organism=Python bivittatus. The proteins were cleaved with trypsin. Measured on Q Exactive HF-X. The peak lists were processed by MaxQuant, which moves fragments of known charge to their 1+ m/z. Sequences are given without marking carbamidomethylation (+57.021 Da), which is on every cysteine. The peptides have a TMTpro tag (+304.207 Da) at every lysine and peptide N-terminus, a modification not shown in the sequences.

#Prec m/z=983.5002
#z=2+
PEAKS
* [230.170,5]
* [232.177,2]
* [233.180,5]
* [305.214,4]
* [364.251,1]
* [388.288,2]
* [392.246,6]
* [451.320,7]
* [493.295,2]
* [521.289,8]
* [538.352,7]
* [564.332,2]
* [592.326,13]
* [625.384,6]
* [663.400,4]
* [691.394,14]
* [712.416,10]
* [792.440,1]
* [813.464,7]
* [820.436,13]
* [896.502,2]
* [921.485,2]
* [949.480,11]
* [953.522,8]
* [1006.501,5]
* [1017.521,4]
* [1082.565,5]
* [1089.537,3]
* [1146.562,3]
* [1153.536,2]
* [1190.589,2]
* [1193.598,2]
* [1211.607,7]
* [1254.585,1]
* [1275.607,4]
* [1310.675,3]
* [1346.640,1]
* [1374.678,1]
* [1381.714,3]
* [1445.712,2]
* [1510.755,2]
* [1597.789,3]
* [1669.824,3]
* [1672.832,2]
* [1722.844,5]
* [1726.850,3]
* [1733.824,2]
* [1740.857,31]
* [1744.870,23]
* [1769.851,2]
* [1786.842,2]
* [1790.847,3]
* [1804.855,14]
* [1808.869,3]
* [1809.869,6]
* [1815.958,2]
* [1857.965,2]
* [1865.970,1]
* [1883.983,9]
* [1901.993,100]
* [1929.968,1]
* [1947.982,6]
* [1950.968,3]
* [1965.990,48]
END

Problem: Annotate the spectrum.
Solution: 1965.990 [precursor+], 691.394 [b4+], 820.436 [b5+], 592.326 [b3+], 949.480 [b6+], 712.416 [y4+], 953.522 [y7-CH4SO+], 521.289 [b2+], 451.320 [y1+], 1211.607 [y9-CH4SO+], 538.352 [y2+], 813.464 [y5+], 625.384 [y3+], 392.246 [b1+], 1082.565 [y8-CH4SO+], 1006.501 [b7+], 305.214 [whole tag], 1275.607 [y9+], 1017.521 [y7+], 663.400 [a4+], 1146.562 [y8+], 1381.714 [y11-CH4SO+], 1310.675 [y10-CH4SO+], 1089.537 [b8-CH4SO+], 1153.536 [b8+], 896.502 [y6-CH4SO+], 921.485 [a6+], 564.332 [a3+], 493.295 [a2+], 1510.755 [y12-CH4SO+], 1190.589 [b9-CH4SO+], 1445.712 [y11+], 792.440 [a5+], 1374.678 [y10+], 1254.585 [b9+], 364.251 [a1+]

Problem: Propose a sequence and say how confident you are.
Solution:
  SEAVEEGM(+15.99)TSSSK: 99%

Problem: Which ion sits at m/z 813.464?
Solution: m/z 813.464 is assigned as y5+, that is, the last 5 residues (TSSSK), charge 1+.

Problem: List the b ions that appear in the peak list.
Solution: b1, b2, b3, b4, b5, b6, b7, b8 and b9.